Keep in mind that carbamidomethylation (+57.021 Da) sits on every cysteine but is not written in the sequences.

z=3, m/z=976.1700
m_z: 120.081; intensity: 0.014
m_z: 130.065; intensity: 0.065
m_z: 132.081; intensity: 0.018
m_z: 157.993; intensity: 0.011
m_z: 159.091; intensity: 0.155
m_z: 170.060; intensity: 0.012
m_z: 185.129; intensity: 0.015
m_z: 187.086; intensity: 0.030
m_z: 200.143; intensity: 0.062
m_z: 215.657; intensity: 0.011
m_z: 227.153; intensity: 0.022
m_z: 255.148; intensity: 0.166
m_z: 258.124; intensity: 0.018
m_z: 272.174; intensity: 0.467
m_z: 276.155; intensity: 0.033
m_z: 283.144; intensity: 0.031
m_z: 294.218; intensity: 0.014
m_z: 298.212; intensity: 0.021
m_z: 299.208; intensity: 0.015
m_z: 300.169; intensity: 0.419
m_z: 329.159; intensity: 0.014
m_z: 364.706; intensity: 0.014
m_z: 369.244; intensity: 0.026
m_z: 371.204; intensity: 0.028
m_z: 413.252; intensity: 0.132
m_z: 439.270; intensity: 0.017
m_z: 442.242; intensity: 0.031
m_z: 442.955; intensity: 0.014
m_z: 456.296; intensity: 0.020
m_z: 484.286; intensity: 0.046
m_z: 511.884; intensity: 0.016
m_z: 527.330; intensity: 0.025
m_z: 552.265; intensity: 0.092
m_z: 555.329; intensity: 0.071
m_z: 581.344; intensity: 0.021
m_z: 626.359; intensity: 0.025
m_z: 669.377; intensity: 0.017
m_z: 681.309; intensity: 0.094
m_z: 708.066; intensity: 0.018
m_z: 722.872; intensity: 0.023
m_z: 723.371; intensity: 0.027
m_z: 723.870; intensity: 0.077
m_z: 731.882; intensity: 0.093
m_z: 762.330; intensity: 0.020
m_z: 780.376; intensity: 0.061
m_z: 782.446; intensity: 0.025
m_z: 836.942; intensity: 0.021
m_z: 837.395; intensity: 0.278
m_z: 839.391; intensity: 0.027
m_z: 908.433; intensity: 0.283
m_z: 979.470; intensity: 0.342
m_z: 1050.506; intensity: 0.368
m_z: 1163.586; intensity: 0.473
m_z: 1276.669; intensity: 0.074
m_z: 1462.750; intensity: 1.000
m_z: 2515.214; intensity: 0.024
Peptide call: YSNIRGRMESIRWLLAAAGVEFEEK via the M+1 peak
Estimated probability: 90%
Modifications: none
Molecular formula: C130H205N37O38S
Theoretical neutral mass: 2924.4967 Da
Explained intensity: 82%
Taxon: Homo sapiens
Measured neutral mass: 2925.488 Da (M+1 peak)
Residues whose order the peaks leave open: Y1-R12, F22-E23, E24-K25
Peaks accounted for:
ion	m/z
y2+	276.155
y4+	552.265
y5+	681.309
y6+	780.376
y7+	837.395
y8+	908.433
y9+	979.470
y10+	1050.506
y11+	1163.586
y12+	1276.669
y13+	1462.750
y13++	731.882
y13-H2O++	722.872
b12-H2O++	723.371
b12-NH3++	723.870
int LA	185.129
int WL-CO	272.174
int LLA	298.212
int WL	300.169
int WLL	413.252
immonium F	120.081
immonium W	159.091

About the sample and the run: Origin (species): Homo sapiens. How were the ions fragmented? By HCD.